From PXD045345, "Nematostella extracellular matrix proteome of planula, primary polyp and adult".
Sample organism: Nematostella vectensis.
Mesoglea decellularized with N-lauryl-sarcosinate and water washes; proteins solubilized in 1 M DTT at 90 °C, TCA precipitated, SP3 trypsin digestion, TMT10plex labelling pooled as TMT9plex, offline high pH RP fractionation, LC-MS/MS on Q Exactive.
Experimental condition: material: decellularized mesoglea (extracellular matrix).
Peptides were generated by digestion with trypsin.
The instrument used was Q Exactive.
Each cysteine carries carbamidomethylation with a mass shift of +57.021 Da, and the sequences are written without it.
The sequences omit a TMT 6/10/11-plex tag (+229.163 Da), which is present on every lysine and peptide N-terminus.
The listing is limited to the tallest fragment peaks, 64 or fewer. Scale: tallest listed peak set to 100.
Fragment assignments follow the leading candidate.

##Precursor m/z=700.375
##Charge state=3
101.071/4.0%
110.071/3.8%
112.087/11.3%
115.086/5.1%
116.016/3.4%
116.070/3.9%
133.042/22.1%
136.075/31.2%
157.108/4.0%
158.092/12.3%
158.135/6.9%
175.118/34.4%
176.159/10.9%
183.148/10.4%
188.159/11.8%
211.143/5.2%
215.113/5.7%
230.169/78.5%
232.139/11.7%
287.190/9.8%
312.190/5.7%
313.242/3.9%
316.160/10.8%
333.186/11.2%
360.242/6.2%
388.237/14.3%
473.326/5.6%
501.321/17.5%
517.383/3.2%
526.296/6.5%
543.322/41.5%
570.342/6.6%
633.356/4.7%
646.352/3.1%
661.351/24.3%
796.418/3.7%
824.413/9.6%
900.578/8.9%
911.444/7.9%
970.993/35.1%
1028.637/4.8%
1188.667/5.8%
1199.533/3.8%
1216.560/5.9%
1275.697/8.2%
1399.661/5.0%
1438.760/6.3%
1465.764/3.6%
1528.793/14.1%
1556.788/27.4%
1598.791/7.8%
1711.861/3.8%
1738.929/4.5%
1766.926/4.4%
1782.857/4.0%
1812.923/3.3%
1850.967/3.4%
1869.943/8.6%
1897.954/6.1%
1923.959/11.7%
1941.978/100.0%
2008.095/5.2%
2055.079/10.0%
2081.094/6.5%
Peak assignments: {"175.118": "y1 +R", "232.139": "y2 +G", "333.186": "y3 +T", "543.322": "y5 +PI", "900.578": "y6 +K", "1028.637": "y7 +Q", "1188.667": "y8 +C", "1275.697": "y9 +S", "1438.760": "y10 +Y", "1598.791": "y11 +C", "1711.861": "y12 +L", "1812.923": "y13 +T", "287.190": "b1 +G", "388.237": "b2 +T", "501.321": "b3 +L", "661.351": "b4 +C", "824.413": "b5 +Y", "911.444": "b6 +S", "1199.533": "b8 +CQ", "1556.788": "b9 +K", "1766.926": "b11 +PI", "157.108": "y1-H2O", "158.092": "y1-NH3", "215.113": "y2-NH3", "316.160": "y3-NH3", "526.296": "y5-NH3", "360.242": "a2", "473.326": "a3", "633.356": "a4", "796.418": "a5", "1528.793": "a9", "1738.929": "a11", "183.148": "internal-PI-CO", "211.143": "internal-PI", "312.190": "internal-PIT", "646.352": "internal-CQK", "101.071": "immonium Q", "112.087": "immonium R-NH3", "133.042": "immonium C(cam)", "136.075": "immonium Y", "230.169": "intact tag"}
Shortlist:
* GTLCYSCQKPITGR 99%
PTMs: only the fixed ones
Elemental formula: C84[13C]8H153N23[15N]2O26S2
Share of listed intensity explained: 66%
Bonds covered: 12 of 13
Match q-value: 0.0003
Protein: LIM zinc-binding domain-containing protein (NEMVEDRAFT_v1g104924, A7S548)
Location: 200-213
Taxon: Nematostella vectensis